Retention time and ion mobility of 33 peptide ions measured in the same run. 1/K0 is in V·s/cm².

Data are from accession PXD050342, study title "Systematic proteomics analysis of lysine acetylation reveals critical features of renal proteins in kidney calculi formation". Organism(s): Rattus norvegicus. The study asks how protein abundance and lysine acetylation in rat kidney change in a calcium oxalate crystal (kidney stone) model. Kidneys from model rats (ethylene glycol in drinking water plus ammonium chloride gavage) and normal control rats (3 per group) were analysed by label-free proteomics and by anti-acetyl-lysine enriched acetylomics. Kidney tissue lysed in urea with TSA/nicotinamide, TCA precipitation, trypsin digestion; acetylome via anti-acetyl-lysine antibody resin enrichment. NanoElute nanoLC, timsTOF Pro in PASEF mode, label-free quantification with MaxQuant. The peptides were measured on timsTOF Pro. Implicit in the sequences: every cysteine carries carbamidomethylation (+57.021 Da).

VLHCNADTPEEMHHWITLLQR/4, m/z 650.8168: 60.3 min, 1/K0 0.899
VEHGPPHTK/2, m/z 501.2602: 6.1 min, 1/K0 0.821
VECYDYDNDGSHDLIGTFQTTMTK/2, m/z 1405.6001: 61.7 min, 1/K0 1.360
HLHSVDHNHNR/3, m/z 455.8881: 4.0 min, 1/K0 0.775
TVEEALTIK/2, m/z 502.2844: 32.4 min, 1/K0 0.860
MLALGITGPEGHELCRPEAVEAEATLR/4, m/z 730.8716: 61.5 min, 1/K0 1.003
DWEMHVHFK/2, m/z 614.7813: 38.2 min, 1/K0 0.961
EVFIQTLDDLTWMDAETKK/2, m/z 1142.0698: 79.5 min, 1/K0 1.308
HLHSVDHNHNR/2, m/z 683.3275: 4.0 min, 1/K0 0.975
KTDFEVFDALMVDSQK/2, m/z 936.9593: 74.9 min, 1/K0 1.152
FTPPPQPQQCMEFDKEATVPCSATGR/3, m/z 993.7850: 47.0 min, 1/K0 1.133
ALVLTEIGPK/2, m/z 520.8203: 51.8 min, 1/K0 0.874
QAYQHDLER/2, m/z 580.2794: 8.7 min, 1/K0 0.934
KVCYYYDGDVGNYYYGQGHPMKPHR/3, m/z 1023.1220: 32.1 min, 1/K0 1.072
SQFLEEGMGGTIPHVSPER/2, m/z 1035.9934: 53.1 min, 1/K0 1.239
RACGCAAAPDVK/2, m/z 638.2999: 8.0 min, 1/K0 1.004
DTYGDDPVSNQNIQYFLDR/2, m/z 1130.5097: 72.3 min, 1/K0 1.246
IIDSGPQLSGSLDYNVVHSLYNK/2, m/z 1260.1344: 67.9 min, 1/K0 1.346
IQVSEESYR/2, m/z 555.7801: 17.9 min, 1/K0 0.907
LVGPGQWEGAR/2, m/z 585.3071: 34.3 min, 1/K0 0.891
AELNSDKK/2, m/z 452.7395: 4.9 min, 1/K0 0.806
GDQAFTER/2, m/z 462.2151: 10.5 min, 1/K0 0.826
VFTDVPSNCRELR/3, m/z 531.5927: 26.7 min, 1/K0 0.784
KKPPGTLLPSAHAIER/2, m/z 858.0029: 20.2 min, 1/K0 1.116
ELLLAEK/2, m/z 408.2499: 31.5 min, 1/K0 0.781
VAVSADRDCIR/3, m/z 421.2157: 12.3 min, 1/K0 0.767
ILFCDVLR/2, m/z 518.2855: 64.5 min, 1/K0 0.893
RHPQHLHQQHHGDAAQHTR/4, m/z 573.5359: 4.0 min, 1/K0 0.836
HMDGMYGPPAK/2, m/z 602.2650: 15.4 min, 1/K0 0.921
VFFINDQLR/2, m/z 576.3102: 59.8 min, 1/K0 0.917
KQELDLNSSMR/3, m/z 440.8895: 20.9 min, 1/K0 0.771
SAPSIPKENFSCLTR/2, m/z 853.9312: 40.8 min, 1/K0 1.126
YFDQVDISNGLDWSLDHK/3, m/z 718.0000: 72.0 min, 1/K0 0.966